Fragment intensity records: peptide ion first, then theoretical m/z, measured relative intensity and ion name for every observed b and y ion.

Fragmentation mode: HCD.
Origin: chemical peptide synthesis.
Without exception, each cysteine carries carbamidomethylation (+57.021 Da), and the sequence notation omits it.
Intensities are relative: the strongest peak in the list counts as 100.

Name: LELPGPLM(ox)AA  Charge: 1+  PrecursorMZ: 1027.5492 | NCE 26
{938.502, 4} (b9)
{867.464, 5} (b8)
{785.423, 18} (y8)
{720.429, 3} (b7)
{672.339, 100} (y7)
{575.286, 3} (y6)
{518.264, 10} (y5)
{308.127, 1} (y3)
{243.134, 1} (b2)

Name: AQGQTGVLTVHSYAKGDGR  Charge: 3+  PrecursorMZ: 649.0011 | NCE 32
{1303.675, 8} (y12)
{1190.591, 12} (y11)
{1089.544, 9} (y10)
{990.475, 32} (y9)
{873.450, 100} (y17++)
{853.416, 27} (y8)
{844.939, 6} (y16++)
{780.910, 54} (y15++)
{730.386, 44} (y14++)
{701.875, 8} (y13++)
{652.341, 33} (y12++)
{642.321, 3} (b7)
{603.321, 4} (y6)
{595.799, 15} (y11++)
{546.793, 8} (b11++)
{545.275, 10} (y10++)
{532.284, 8} (y5)
{495.741, 17} (y9++)
{427.212, 4} (y8++)
{404.189, 10} (y4)
{385.183, 3} (b4)
{257.124, 12} (b3)
{232.140, 36} (y2)
{200.103, 47} (b2)
{175.119, 4} (y1)

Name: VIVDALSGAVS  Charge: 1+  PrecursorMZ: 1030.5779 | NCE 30
{925.535, 4} (b10)
{826.467, 37} (b9)
{755.430, 21} (b8)
{698.408, 8} (b7)
{611.376, 31} (b6)
{498.292, 100} (b5)
{427.255, 24} (b4)
{312.228, 7} (b3)
{213.160, 41} (b2)
{205.118, 4} (y2)

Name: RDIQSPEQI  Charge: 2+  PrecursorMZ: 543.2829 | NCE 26
{954.464, 35} (b8)
{826.405, 71} (b7)
{697.363, 1} (b6)
{600.310, 100} (b5)
{573.288, 11} (y5)
{513.278, 47} (b4)
{486.256, 21} (y4)
{477.736, 11} (b8++)
{413.706, 17} (b7++)
{385.219, 6} (b3)
{349.185, 5} (b6++)
{300.659, 3} (b5++)
{272.135, 1} (b2)
{260.160, 18} (y2)
{132.102, 13} (y1)

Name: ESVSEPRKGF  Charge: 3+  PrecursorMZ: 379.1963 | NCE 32
{820.431, 29} (y7)
{733.399, 6} (y6)
{604.357, 100} (y5)
{507.304, 4} (y4)
{503.769, 1} (y9++)
{460.253, 6} (y8++)
{410.719, 33} (y7++)
{367.203, 3} (y6++)
{351.203, 4} (y3)
{302.682, 36} (y5++)
{254.156, 5} (y4++)
{223.108, 3} (y2)
{217.082, 16} (b2)
{166.086, 7} (y1)

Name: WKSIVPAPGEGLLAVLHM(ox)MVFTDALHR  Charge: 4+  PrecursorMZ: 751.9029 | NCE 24
{1112.074, 17} (y20++)
{970.516, 17} (y17++)
{897.477, 17} (y25+++)
{885.463, 50} (y15++)
{859.442, 17} (y7)
{830.771, 17} (y23+++)
{828.921, 33} (y14++)
{798.762, 50} (b22+++)
{797.749, 83} (y22+++)
{793.403, 17} (y13++)
{782.456, 50} (b7)
{743.868, 33} (y12++)
{741.719, 100} (y20+++)
{712.374, 17} (y6)
{687.326, 17} (y11++)
{614.366, 33} (b5)
{315.182, 33} (b2)